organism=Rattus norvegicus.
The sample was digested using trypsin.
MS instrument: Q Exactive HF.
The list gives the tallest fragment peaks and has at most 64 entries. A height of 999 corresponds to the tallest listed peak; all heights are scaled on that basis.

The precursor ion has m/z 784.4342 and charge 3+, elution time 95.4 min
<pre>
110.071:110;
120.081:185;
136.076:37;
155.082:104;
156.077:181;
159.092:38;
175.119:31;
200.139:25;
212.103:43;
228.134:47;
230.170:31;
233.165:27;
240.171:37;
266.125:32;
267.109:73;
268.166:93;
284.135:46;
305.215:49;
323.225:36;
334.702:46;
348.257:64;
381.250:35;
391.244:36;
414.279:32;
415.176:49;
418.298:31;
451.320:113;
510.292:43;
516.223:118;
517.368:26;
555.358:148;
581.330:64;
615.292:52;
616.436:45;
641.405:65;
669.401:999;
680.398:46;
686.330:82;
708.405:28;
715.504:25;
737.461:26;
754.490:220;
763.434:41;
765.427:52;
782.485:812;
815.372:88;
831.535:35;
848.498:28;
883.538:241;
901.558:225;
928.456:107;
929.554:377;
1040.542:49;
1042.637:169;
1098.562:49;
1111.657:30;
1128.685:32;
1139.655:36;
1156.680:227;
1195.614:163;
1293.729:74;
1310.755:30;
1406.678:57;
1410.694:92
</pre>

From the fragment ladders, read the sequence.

Neutral mass 2350.281 Da (precursor m/z 784.4342, 3+).

y series | from C-terminus | start H2O + H+ (19.018):
y1 156.077: +137.059 = H
y2 284.135: +128.058 = Q
y3 415.176: +131.041 = M
y4 516.223: +101.047 = T
y5 615.292: +99.069 = V
y6 686.330: +71.038 = A
y7 815.372: +129.042 = E
y8 928.456: +113.084 = L/I
y10 1098.562: +170.106 = a gap (could be A + V, or G + L/I, in either order)
y11 1195.614: +97.052 = P
Subtracting the last y ion from MH+: 1155.67 = an unassigned stretch

b ions: N-terminus first, starting mass one proton (1.007):
b2 555.358: +554.351 = a gap (could be H + L/I, after taking off the terminal +304.21, in either order)
b3 669.401: +114.043 = N
b4 782.485: +113.084 = L/I
b5 929.554: +147.069 = F
b6 1042.637: +113.083 = L/I
b7 1156.680: +114.043 = N
b9 1310.755: +154.075 = a gap (could be G + P, in either order)

Given the precursor mass, the b ion at 1310.755 and the y ion at 1098.562 break bonds that are 57.02 apart: G
Given the precursor mass, the b ion at 1310.755 and the y ion at 928.456 break bonds that are 113.08 apart: L/I

Result: (554.351 Da)NLFLNPGLLEAVTMQH, incomplete where a mass is shown. Read L as L or I.

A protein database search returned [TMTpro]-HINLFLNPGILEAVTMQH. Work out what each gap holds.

Gap 554.351 -> [TMTpro]-HI (554.350)
Total: 2350.279 Da calculated, 2350.281 Da from the precursor.

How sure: 98%
Fragment assignments: 110.071: imm. H | 120.081: imm. F | 155.082: int. PG | 156.077: y1 | 200.139: int. IN-28 | 212.103: int. NP | 228.134: int. IN | 266.125: y2-18 | 267.109: y2-17 | 268.166: int. PGI | 284.135: y2 | 305.215: whole tag | 381.250: int. PGIL | 414.279: a1 | 415.176: y3 | 510.292: int. PGILE | 516.223: y4 | 555.358: b2 | 581.330: int. PGILEA | 615.292: y5 | 641.405: a3 | 669.401: b3 | 686.330: y6 | 754.490: a4 | 782.485: b4 | 815.372: y7 | 901.558: a5 | 928.456: y8 | 929.554: b5 | 1042.637: b6 | 1098.562: y10 | 1128.685: a7 | 1139.655: b7-17 | 1156.680: b7 | 1195.614: y11 | 1293.729: b9-17 | 1310.755: b9